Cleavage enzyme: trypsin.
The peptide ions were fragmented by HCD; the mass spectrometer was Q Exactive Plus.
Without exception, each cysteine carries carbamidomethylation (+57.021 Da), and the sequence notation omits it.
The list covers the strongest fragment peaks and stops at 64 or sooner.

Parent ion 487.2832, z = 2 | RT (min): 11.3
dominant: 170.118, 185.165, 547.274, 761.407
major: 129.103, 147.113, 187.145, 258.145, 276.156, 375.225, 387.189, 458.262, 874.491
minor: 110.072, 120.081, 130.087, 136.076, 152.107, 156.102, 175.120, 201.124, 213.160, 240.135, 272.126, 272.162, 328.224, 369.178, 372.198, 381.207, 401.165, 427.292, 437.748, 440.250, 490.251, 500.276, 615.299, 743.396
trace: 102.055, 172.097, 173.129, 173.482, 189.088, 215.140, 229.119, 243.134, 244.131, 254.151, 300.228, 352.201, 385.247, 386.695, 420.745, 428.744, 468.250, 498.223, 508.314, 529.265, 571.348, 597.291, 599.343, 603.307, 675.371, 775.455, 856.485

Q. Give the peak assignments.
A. 102.055 (imm(E)); 129.103 (y(1)-H2O); 130.087 (y(1)-NH3); 147.113 (y(1)); 185.165 (a(2)); 201.124 (internal VE-CO); 213.160 (b(2)); 229.119 (internal VE); 258.145 (y(2)-H2O); 272.126 (internal GDV); 272.162 (internal K(+86.04)G); 276.156 (y(2)); 300.228 (internal LK(+86.04)-CO); 328.224 (internal LK(+86.04)); 372.198 (y(6)-H2O++); 375.225 (y(3)); 381.207 (y(6)++); 385.247 (internal LK(+86.04)G); 387.189 (internal K(+86.04)GD); 401.165 (internal GDVE); 427.292 (b(3)); 428.744 (y(7)-H2O++); 437.748 (y(7)++); 490.251 (y(4)); 500.276 (internal LK(+86.04)GD); 529.265 (y(5)-H2O); 547.274 (y(5)); 571.348 (a(5)); 599.343 (b(5)); 743.396 (y(6)-H2O); 761.407 (y(6)); 856.485 (y(7)-H2O); 874.491 (y(7))

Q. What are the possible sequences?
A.
  VLK(+86.04)GDVEK (confidence 90%)

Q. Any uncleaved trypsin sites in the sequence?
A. The peptide contains none.

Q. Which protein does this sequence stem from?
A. Actin-related protein 2 (Actr2, P61161), residues 329 to 336.

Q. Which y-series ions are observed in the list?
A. y1, y2, y3, y4, y5, y6 and y7.

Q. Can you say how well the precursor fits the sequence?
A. A theoretical m/z of 487.2819 puts the error at +2.8 ppm.